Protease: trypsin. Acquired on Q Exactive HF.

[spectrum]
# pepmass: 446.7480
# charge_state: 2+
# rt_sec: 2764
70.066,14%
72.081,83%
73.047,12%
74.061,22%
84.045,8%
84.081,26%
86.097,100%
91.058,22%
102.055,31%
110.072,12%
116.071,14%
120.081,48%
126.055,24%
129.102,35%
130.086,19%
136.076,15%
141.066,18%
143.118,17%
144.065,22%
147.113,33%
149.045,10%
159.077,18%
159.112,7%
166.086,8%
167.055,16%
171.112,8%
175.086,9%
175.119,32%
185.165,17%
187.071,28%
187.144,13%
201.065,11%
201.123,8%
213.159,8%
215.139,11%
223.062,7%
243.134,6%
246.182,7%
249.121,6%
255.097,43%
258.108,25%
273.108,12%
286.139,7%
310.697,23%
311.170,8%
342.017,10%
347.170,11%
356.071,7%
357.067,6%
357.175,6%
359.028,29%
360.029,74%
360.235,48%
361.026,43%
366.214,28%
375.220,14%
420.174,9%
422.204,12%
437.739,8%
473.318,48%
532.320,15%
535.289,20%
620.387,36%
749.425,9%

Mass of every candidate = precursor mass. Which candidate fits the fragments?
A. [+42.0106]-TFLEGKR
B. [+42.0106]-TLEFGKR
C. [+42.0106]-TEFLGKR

C fits best. Matches among the b and y ions: 5 for A, 5 for B and 10 for C.

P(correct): 0.99
Fragment assignments:
74.061 imm. T
84.045 imm. E-18
84.081 imm. K-17
86.097 imm. L/I
102.055 imm. E
116.071 a1
120.081 imm. F
144.065 b1
175.119 y1
255.097 b2-18
273.108 b2
310.697 y5^2
360.235 y3
366.214 y6-18^2
375.220 y6^2
420.174 b3
437.739 p-18^2
473.318 y4
620.387 y5
749.425 y6